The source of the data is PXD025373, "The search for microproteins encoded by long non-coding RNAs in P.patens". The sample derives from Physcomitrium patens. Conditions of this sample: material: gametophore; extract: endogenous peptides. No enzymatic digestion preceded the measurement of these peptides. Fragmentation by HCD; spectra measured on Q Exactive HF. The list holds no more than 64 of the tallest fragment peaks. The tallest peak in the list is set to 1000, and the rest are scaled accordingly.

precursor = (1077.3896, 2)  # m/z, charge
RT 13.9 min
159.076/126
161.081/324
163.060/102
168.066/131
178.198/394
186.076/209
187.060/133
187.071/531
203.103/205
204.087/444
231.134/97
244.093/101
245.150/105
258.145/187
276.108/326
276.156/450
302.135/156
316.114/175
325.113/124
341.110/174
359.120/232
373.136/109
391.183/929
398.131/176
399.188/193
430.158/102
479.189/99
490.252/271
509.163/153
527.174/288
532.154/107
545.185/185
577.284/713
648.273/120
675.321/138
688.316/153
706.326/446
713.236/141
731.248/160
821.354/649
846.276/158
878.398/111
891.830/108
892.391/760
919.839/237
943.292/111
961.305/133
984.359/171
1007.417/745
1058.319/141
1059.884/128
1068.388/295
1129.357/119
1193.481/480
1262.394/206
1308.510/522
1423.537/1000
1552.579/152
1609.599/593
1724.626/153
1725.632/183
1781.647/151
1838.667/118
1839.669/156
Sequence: GEEGGDGEDDDADADESVDEK (99%)
Modified residues: none; Molecular formula: C81H120N22O47; Monoisotopic mass: 2152.7676 Da; Mass error: -1.4 ppm; Explained intensity: 76%; Bonds covered: 17 of 20; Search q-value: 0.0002; Order not shown by the fragments: G1-E2, D11-A12, E20-K21
Annotation:
276.156 → y2 +EK
391.183 → y3 +D
490.252 → y4 +V
577.284 → y5 +S
706.326 → y6 +E
821.354 → y7 +D
892.391 → y8 +A
1007.417 → y9 +D
1193.481 → y11 +DA
1308.510 → y12 +D
1423.537 → y13 +D
1552.579 → y14 +E
1609.599 → y15 +G
1724.626 → y16 +D
1781.647 → y17 +G
1838.667 → y18 +G
919.839 → y18++
984.359 → y19++ +E
187.071 → b2 +GE
316.114 → b3 +E
373.136 → b4 +G
430.158 → b5 +G
545.185 → b6 +D
731.248 → b8 +GE
846.276 → b9 +D
961.305 → b10 +D
1262.394 → b13 +DAD
258.145 → y2-H2O
688.316 → y6-H2O
527.174 → b6-H2O
713.236 → b8-H2O
943.292 → b10-H2O
1058.319 → b11-H2O
1129.357 → b12-H2O
159.076 → a2
1068.388 → precursor-H2O++
244.093 → int(EGG)
302.135 → int(SVD)
359.120 → int(EGGD)
1725.632 → y16 isotope
1839.669 → y18 isotope